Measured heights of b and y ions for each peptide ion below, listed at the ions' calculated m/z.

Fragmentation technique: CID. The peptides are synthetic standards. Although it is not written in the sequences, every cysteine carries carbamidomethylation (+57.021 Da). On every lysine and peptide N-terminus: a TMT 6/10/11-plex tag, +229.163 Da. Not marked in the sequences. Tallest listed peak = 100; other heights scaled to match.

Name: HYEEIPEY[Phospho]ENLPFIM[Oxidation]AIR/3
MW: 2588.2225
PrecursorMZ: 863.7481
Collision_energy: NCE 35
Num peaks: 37
359.240 4 y3
367.229 1 b1
394.692 2 b4²⁺
432.244 10 y7²⁺
451.234 3 b5²⁺
488.786 2 y8²⁺
506.276 7 y4
530.292 2 b2
545.807 5 y9²⁺
610.329 1 y10²⁺
619.360 6 y5
659.335 4 b3
685.797 6 b8²⁺
731.844 3 y11²⁺
750.318 16 b9²⁺
766.428 5 y6
788.378 17 b4
796.365 2 y12²⁺
807.340 81 b10²⁺
844.891 88 y13²⁺
901.462 100 b5
912.408 6 b12²⁺
965.955 2 y15²⁺
976.565 9 y8
985.942 6 b13²⁺
998.514 2 b6
1030.476 2 y16²⁺
1042.484 9 b14²⁺
1090.608 7 y9
1116.002 5 b15²⁺
1127.557 4 b7
1151.521 5 b16²⁺
1208.063 11 b17²⁺
1219.650 3 y10
1370.587 2 b8
1499.629 1 b9
1726.756 3 b11

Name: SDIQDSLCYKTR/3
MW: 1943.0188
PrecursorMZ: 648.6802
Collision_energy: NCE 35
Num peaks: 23
276.167 1 y2
317.202 3 b1
398.748 3 y4²⁺
432.229 25 b2
478.763 3 y5²⁺
535.305 3 y6²⁺
545.313 7 b3
578.821 100 y7²⁺
633.424 8 y3
636.334 7 y8²⁺
673.372 5 b4
700.364 3 y9²⁺
756.906 48 y10²⁺
788.399 70 b5
796.488 3 y4
814.419 5 y11²⁺
834.937 7 b10²⁺
875.431 5 b6
885.461 13 b11²⁺
956.518 4 y5
988.515 4 b7
1148.546 1 b8
1156.635 2 y7

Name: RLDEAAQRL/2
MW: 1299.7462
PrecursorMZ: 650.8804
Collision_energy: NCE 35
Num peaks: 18
288.203 1 y2
344.193 10 y6²⁺
386.271 10 b1
416.262 2 y3
443.253 1 b6²⁺
487.299 3 y4
499.355 5 b2
507.283 6 b7²⁺
558.336 33 y5
585.333 41 b8²⁺
614.382 100 b3
687.378 80 y6
743.425 19 b4
802.405 7 y7
814.462 3 b5
885.499 4 b6
915.489 15 y8
1013.558 7 b7